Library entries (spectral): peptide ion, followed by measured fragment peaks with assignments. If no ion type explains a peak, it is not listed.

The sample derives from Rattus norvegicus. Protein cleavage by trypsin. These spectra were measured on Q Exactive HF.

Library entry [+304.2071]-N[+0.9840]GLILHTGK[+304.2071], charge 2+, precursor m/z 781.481
```
420.241/100 (b1)
746.450/73 (y4)
609.389/70 (y3)
703.431/60 (b4)
816.515/59 (b5)
508.341/47 (y2)
590.347/34 (b3)
305.214/28 (intact tag)
451.320/24 (y1)
859.532/22 (y5)
110.071/18 (Imm-H)
562.352/16 (a3)
925.578/15 (a6)
953.575/15 (b6)
675.436/15 (a4)
1054.621/13 (b7)
728.437/11 (y4-H2O)
1124.711/10 (y8-H2O)
477.264/8 (b2)
973.619/8 (y6 iso1)
1111.643/7 (b8)
972.618/6 (y6)
1036.609/6 (b7-H2O)
```
Chance of being right: 99%

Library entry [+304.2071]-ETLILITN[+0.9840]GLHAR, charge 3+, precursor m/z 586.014
```
648.389/100 (b3)
761.472/85 (b4)
769.395/83 (y7)
553.320/49 (y5)
882.478/45 (y8)
535.304/35 (b2)
874.556/30 (b5)
995.563/28 (y9)
668.347/27 (y6)
110.071/13 (Imm-H)
620.394/12 (a3)
175.119/9 (y1)
434.257/9 (b1)
630.378/8 (b3-H2O)
383.215/7 (y3)
733.477/7 (a4)
199.180/7 (int(LI-CO))
366.188/6 (y3-NH3)
517.294/5 (b2-H2O)
752.368/5 (y7-NH3)
751.382/4 (y7-H2O)
246.156/4 (y2)
227.175/4 (int(LI))
1108.645/4 (y10)
865.454/3 (y8-NH3)
864.468/3 (y8-H2O)
651.321/3 (y6-NH3)
496.298/3 (y4)
305.215/2 (intact tag)
192.111/2 (y3²⁺)
978.536/2 (y9-NH3)
977.552/2 (y9-H2O)
209.103/2 (int(HA))
308.172/2 (int(GLH))
507.309/2 (a2)
187.144/2 (int(TL-CO))
274.104/1 (int(TN[+0.9840]G))
987.642/1 (b6)
215.139/1 (int(TL))
```
Chance of being right: 99%

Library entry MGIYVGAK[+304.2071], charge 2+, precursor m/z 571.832
```
579.378/100 (y3)
678.447/37 (y4)
136.076/36 (Imm-Y)
302.153/34 (b3)
451.320/27 (y1)
189.069/24 (b2)
235.144/18 (int(YV-CO))
841.510/15 (y5)
522.357/15 (y2)
334.176/9 (int(GIY))
274.158/8 (a3)
437.222/8 (a4)
263.139/6 (int(YV))
305.214/6 (intact tag)
249.160/5 (int(IY-CO))
465.217/4 (b4)
277.155/3 (int(IY))
320.160/3 (int(YVG))
143.118/3 (int(GI-CO))
161.074/2 (a2)
171.113/2 (int(GI))
433.247/1 (int(GIYV))
561.367/1 (y3-H2O)
```
Chance of being right: 99%